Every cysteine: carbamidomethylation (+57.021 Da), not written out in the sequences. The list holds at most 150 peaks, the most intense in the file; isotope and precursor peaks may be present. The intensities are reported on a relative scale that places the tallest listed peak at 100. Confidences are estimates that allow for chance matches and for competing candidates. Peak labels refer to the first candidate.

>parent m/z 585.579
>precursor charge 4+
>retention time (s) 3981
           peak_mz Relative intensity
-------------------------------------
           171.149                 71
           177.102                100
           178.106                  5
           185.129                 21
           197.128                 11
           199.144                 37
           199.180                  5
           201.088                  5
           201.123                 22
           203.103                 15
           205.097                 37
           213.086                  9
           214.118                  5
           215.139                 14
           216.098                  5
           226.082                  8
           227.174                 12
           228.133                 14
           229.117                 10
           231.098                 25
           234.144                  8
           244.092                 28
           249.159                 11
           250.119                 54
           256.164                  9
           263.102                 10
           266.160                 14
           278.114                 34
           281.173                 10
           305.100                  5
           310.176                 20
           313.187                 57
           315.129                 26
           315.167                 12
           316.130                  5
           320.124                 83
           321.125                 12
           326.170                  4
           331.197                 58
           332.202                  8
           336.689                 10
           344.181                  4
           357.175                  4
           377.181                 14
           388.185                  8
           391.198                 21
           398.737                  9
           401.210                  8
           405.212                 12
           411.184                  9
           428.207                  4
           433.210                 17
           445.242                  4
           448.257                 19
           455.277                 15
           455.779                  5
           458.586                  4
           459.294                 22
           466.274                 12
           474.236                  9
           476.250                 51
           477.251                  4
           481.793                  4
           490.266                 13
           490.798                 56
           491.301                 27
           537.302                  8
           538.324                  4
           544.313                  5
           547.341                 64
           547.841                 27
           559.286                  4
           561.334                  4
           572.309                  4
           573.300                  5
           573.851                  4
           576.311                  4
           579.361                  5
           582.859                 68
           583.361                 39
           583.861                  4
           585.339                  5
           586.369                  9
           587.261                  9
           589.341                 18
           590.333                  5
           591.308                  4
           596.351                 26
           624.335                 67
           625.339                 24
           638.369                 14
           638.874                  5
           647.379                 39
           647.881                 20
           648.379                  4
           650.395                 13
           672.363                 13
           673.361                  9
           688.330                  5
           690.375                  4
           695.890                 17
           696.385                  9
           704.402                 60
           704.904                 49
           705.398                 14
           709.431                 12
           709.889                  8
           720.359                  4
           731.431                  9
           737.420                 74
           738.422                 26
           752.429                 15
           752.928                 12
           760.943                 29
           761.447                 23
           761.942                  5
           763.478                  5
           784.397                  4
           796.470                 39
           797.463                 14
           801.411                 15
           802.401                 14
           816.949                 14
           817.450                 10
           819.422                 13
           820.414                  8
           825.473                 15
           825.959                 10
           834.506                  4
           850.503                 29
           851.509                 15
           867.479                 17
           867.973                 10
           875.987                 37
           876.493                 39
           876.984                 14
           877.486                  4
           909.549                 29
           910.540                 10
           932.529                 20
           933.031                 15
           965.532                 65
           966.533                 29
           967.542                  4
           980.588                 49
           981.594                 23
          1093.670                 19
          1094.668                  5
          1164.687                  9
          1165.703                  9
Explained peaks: 171.149 is a2 | 185.129 is internal-AI | 197.128 is internal-IT-H2O | 199.144 is b2 | 201.088 is internal-EA | 201.123 is internal-LS | 203.103 is internal-TE-CO | 213.086 is internal-TE-H2O | 214.118 is internal-VN | 215.139 is internal-IT | 216.098 is internal-NE-CO | 226.082 is internal-NE-H2O | 228.133 is internal-LN | 231.098 is internal-TE | 234.144 is y2 | 244.092 is internal-NE | 250.119 is internal-NY-CO | 256.164 is internal-AIA | 266.160 is y7^3 | 278.114 is internal-NY | 313.187 is b3 | 315.129 is internal-NEA | 316.130 is internal-NEA M+1 | 326.170 is internal-ITE-H2O | 331.197 is y3 | 332.202 is y3 M+1 | 344.181 is internal-ITE | 357.175 is internal-ELN | 377.181 is internal-VNY | 391.198 is internal-NYI | 398.737 is y7^2 | 448.257 is a4 | 455.277 is y8^2 | 455.779 is y8^2 M+1 | 459.294 is y4 | 466.274 is internal-SLHK | 476.250 is b4 | 477.251 is b4 M+1 | 481.793 is y9-H2O^2 | 490.266 is internal-VNYI | 490.798 is y9^2 | 491.301 is y9^2 M+1 | 547.341 is y10^2 | 547.841 is y10^2 M+1 | 572.309 is b5-NH3 | 573.851 is y11-H2O^2 | 582.859 is y11^2 | 583.361 is y11^2 M+1 | 583.861 is y11^2 M+2 | 589.341 is b5 | 596.351 is y5 | 638.369 is y12-H2O^2 | 638.874 is y12-H2O^2 M+1 | 647.379 is y12^2 | 647.881 is y12^2 M+1 | 648.379 is y12^2 M+2 | 672.363 is b6-H2O | 673.361 is b6-H2O M+1 | 690.375 is b6 | 695.890 is y13-NH3^2 | 704.402 is y13^2 | 704.904 is y13^2 M+1 | 709.431 is y6 | 752.429 is y14-NH3^2 | 752.928 is y14-NH3^2 M+1 | 760.943 is y14^2 | 761.447 is y14^2 M+1 | 796.470 is y7 | 801.411 is b7-H2O | 802.401 is b7-NH3 | 816.949 is y15-NH3^2 | 817.450 is y15-NH3^2 M+1 | 819.422 is b7 | 825.473 is y15^2 | 867.479 is y16-NH3^2 | 867.973 is y16-NH3^2 M+1 | 875.987 is y16^2 | 876.493 is y16^2 M+1 | 909.549 is y8 | 932.529 is y17^2 | 933.031 is y17^2 M+1 | 980.588 is y9 | 981.594 is y9 M+1 | 1093.670 is y10 | 1094.668 is y10 M+1
Peptide call: VVNYITELNEAIALSLHKPSK
Estimated probability: 0.99
PTMs: none
Molecular formula: C106H175N27O32
Calculated mass: 2338.2896 Da
Intensity explained: 65%
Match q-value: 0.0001
Protein match: Acyl-CoA synthetase short-chain family member 3, mitochondrial (PSYICH_LOCUS15349, A0A9P0DCD3)
Protein's organism: Psylliodes chrysocephalus
Neutral mass: 2338.287 Da
Order not shown by the fragments: S20-K21

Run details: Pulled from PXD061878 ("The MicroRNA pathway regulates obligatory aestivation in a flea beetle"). Organism of origin: Psylliodes chrysocephalus. Conditions of this sample: material: whole body, adult females (pool of 4). Digest: trypsin. Instrument: Q Exactive (fragmentation by HCD).